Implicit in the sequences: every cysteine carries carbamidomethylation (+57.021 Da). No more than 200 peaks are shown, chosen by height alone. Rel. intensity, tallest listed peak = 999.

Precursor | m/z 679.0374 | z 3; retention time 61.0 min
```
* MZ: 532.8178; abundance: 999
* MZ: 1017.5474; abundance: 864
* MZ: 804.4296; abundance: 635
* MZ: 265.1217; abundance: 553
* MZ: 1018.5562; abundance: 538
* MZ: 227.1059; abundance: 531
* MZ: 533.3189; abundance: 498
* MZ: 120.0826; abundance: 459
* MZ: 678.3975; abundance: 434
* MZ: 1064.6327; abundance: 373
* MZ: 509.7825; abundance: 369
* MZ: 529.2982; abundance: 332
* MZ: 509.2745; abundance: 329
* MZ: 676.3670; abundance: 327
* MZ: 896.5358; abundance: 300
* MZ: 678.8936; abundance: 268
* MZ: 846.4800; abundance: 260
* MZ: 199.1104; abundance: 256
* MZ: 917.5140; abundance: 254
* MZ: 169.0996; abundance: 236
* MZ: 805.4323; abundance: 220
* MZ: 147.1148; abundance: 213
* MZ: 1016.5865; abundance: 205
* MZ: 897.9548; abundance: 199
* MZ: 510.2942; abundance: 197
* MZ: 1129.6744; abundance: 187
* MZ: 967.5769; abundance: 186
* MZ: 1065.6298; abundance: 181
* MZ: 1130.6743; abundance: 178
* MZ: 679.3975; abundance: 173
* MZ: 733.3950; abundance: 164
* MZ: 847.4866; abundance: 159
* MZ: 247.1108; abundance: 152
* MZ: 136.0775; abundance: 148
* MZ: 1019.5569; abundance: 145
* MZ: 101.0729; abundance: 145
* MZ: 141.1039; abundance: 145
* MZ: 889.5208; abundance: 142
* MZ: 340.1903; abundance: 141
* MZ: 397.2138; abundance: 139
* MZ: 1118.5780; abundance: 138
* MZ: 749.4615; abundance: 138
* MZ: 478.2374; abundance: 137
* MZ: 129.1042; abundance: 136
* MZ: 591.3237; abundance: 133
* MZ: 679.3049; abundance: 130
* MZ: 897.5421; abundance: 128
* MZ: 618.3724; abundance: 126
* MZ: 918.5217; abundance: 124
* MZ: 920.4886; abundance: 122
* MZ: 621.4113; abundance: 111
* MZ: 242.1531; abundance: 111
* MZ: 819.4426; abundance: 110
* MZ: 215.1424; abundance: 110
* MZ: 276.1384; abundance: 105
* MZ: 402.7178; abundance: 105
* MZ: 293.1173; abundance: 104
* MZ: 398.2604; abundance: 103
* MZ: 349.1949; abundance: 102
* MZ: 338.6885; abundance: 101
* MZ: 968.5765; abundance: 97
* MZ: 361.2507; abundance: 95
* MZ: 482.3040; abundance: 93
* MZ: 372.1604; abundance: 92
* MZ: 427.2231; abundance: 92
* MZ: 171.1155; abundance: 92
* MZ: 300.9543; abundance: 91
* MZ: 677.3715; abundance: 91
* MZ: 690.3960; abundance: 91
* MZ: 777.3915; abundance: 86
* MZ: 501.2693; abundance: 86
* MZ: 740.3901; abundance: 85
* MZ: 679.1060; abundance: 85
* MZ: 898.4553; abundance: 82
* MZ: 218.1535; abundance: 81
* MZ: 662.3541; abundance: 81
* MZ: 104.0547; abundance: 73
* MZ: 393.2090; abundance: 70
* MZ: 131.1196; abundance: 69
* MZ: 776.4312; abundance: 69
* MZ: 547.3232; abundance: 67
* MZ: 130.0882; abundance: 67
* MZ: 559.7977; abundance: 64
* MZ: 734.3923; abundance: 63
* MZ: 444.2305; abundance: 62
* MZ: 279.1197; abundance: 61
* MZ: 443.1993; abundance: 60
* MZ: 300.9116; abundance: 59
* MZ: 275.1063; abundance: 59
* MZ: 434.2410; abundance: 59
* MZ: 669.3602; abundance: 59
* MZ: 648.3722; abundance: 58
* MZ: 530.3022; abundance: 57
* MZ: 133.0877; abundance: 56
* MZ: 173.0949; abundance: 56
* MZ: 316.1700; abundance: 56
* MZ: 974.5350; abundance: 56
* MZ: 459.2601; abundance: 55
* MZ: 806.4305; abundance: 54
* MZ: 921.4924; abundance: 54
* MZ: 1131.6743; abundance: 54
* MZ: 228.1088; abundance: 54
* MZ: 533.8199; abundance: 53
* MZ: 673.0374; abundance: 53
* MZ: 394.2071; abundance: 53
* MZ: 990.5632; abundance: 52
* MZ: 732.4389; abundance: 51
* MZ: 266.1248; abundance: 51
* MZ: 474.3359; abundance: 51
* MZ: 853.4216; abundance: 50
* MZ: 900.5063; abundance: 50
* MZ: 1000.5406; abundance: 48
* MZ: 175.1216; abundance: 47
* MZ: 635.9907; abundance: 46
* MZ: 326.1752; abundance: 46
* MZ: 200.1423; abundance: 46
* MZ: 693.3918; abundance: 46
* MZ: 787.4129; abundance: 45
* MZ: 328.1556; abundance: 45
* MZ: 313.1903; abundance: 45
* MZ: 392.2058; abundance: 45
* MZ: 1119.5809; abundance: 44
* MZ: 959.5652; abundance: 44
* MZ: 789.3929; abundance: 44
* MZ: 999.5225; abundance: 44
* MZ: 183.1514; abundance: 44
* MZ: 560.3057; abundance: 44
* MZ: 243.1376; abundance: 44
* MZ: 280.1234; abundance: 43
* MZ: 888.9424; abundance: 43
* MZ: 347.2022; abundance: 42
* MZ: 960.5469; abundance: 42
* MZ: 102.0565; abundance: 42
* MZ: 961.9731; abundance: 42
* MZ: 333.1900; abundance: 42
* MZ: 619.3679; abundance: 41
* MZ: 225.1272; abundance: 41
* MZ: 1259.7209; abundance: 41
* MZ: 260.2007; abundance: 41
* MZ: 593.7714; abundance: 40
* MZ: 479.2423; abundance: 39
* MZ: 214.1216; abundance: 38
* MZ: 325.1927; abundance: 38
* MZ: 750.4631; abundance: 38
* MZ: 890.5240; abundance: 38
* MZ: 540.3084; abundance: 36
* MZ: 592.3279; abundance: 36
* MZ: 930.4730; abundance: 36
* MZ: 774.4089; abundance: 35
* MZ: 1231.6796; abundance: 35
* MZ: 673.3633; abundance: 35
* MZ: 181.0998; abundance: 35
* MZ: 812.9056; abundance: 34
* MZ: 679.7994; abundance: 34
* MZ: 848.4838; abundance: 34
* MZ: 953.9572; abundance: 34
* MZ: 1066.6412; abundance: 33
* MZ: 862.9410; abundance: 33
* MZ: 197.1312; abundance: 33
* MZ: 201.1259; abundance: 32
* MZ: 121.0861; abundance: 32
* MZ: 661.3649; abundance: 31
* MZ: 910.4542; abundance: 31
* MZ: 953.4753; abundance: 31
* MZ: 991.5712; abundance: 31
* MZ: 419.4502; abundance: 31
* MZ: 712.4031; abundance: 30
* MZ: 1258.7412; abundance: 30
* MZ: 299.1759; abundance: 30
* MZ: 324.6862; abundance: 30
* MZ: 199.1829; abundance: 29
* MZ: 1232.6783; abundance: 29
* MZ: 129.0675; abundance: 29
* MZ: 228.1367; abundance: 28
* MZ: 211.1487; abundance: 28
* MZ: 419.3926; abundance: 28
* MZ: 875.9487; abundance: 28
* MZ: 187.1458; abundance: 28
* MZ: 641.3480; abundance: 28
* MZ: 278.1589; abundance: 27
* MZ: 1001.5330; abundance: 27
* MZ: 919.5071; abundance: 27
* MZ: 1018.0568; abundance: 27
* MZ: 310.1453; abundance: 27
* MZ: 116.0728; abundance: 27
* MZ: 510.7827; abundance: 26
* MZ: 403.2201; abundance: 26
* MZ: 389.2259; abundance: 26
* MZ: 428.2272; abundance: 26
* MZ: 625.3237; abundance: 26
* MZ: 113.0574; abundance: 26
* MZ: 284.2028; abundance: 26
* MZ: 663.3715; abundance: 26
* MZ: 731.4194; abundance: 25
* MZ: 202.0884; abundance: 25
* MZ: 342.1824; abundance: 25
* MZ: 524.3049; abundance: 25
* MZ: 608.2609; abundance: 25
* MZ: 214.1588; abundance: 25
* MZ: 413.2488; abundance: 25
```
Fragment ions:
147.11,y1 +K
278.16,y2 +M
349.19,y3 +A
478.24,y4 +E
591.32,y5 +I
690.40,y6 +V
819.44,y7 +E
920.49,y8 +T
1017.55,y9 +P
509.27,y9^2
559.80,y10^2 +T
1231.68,y11 +I
398.26,b3 +RLQ
529.30,b4 +M
676.37,b5 +F
338.69,b5^2
804.43,b6 +Q
402.72,b6^2
917.51,b7 +I
459.26,b7^2
509.78,b8^2 +T
673.36,b11^2 +PTE
129.10,y1-18
130.09,y1-17
999.52,y9-18
394.21,b6-17^2
501.27,b8-17^2
648.37,a5
776.43,a6
889.52,a7
673.04,prec-18^3
1018.06,prec^2
310.15,internal-PTE-18
328.16,internal-PTE
389.23,internal-FQI
427.22,internal-PTEV
540.31,internal-PTEVI
101.07,Q immonium
102.06,E immonium
104.05,M immonium
120.08,F immonium
121.09,F immonium M+1
403.22,b6^2 M+1
428.23,internal-PTEV M+1
479.24,y4 M+1
530.30,b4 M+1
592.33,y5 M+1
677.37,b5 M+1
805.43,b6 M+1
806.43,b6 M+2
890.52,a7 M+1
918.52,b7 M+1
921.49,y8 M+1
1018.56,y9 M+1
1019.56,y9 M+2
1232.68,y11 M+1
Match: RLQMFQITPTEVIEAMK
Assignment confidence: 0.98
PTMs: none; Theoretical neutral mass: 2034.0642 Da; Error: +12.8 ppm; Matched intensity: 37%; Backbone bonds with an ion: 14 of 16; Protein: Ribonuclease M5 (rnmV, A0A2R8A451); Residues: 162-178; Organism: Carnobacterium divergens; Neutral mass: 2034.090 Da

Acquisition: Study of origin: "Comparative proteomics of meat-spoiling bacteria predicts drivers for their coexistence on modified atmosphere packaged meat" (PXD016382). Conditions of this sample: material: bacterial cells; medium: meat simulation medium; time: exponential growth phase. Protease: trypsin. Mass spectrometer: Q Exactive HF-X. Fragmentation method: HCD.